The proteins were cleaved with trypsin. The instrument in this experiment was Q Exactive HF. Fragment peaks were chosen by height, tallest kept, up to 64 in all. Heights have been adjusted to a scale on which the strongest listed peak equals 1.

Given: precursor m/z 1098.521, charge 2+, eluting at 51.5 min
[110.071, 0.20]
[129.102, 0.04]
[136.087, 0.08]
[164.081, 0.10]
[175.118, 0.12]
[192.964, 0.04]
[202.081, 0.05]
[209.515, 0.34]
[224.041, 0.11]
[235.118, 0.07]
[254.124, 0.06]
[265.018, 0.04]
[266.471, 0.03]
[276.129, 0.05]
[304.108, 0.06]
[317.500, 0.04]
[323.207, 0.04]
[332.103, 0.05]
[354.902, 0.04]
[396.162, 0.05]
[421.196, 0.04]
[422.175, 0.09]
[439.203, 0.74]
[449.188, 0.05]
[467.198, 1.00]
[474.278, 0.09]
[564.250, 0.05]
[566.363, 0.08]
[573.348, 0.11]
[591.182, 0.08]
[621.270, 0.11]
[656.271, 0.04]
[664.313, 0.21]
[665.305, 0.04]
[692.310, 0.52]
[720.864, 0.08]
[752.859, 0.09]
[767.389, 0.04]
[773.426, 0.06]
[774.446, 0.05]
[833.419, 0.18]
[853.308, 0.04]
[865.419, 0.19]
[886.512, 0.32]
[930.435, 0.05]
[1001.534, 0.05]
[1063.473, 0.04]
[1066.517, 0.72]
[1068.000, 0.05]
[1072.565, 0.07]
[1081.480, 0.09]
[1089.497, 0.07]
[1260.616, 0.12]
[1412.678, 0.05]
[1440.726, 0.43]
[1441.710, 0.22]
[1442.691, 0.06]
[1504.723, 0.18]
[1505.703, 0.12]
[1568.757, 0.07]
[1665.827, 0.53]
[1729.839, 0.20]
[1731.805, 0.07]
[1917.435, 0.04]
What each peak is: 175.118 [y1 +R] | 474.278 [y3 +LW] | 573.348 [y4 +V] | 773.426 [y6 +AE] | 886.512 [y7 +I] | 1001.534 [y8 +D] | 1072.565 [y9 +A] | 1504.723 [y13] | 752.859 [y13 2+] | 1729.839 [y16 +PGA] | 865.419 [y16 2+] | 467.198 [b5] | 564.250 [b6 +P] | 621.270 [b7 +G] | 692.310 [b8 +A] | 1440.726 [y13-CH4SO] | 720.864 [y13-CH4SO 2+] | 1665.827 [y16-CH4SO] | 833.419 [y16-CH4SO 2+] | 449.188 [b5-H2O] | 439.203 [a5] | 664.313 [a8] | 1066.517 [precursor-CH4SO 2+] | 1089.497 [precursor-H2O 2+] | 396.162 [int. NSGH] | 110.071 [imm. H]
Sequence: ANSGHPGAPM[Oxidation]GMADIAEVLWR (more likely than not, 80%); or ANSGHPGAPMGM[Oxidation]ADIAEVLWR (less likely, 15%)